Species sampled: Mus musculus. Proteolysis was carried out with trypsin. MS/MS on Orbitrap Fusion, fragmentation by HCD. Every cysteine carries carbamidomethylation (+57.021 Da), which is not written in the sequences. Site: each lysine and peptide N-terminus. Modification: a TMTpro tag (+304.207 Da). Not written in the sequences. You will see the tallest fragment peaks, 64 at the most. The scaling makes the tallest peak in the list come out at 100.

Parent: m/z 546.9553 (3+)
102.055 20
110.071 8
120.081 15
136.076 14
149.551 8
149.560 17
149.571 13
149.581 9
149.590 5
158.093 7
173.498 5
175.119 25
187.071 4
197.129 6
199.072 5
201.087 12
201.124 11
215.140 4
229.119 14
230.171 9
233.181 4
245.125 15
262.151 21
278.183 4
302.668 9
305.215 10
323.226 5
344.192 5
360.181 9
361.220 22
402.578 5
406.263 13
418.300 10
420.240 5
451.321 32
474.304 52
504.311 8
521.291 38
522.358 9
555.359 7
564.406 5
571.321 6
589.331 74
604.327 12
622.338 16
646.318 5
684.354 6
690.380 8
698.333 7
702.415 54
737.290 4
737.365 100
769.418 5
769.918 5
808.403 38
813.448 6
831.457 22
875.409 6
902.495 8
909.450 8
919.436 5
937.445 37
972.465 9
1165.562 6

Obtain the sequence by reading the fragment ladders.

A neutral mass of 1637.844 Da follows from the precursor at m/z 546.9553 with charge 3+.

The y-ion series, read from the C-terminus, with a start of 19.018 (water plus a proton):
y1 175.119: +156.101 = R
y2 262.151: +87.032 = S
y3 361.220: +99.069 = V
y4 474.304: +113.084 = L/I
y5 589.331: +115.027 = D
y6 702.415: +113.084 = L/I
y7 831.457: +129.042 = E
y8 902.495: +71.038 = A
Spacing between the final y ion and MH+: 736.36 = a stretch of undetermined residues

Reading from the N-terminal end, the b series starts at a proton (1.007):
b1 406.263: +405.256 = T with the terminal +304.21
b2 521.291: +115.028 = D
b3 622.338: +101.047 = T
b4 737.365: +115.027 = D
b5 808.403: +71.038 = A
b6 937.445: +129.042 = E
b8 1165.562: +228.117 = maybe D + L/I, or E + V; order not shown

The match is the peptide TDTDAELDLVSR. Its calculated mass is 1637.843 Da. The ladders do not distinguish L from I.

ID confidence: firm
Ion assignments: b4 at 737.365, y5 at 589.331, y6 at 702.415, y4 at 474.304, b2 at 521.291, b5 at 808.403, b6 at 937.445, y1 at 175.119, y3 at 361.220, y7 at 831.457, y2 at 262.151, immonium E at 102.055, b3 at 622.338, y2-NH3 at 245.125, int LD at 229.119, b1 at 406.263, b3-H2O at 604.327, int AE at 201.087, int LD-CO at 201.124, cleaved tag at 305.215, y8 at 902.495, a6 at 909.450, y1-NH3 at 158.093, b8 at 1165.562, y7-H2O at 813.448, y5-H2O at 571.321, y3-NH3 at 344.192, b6-H2O at 919.436, int DA at 187.071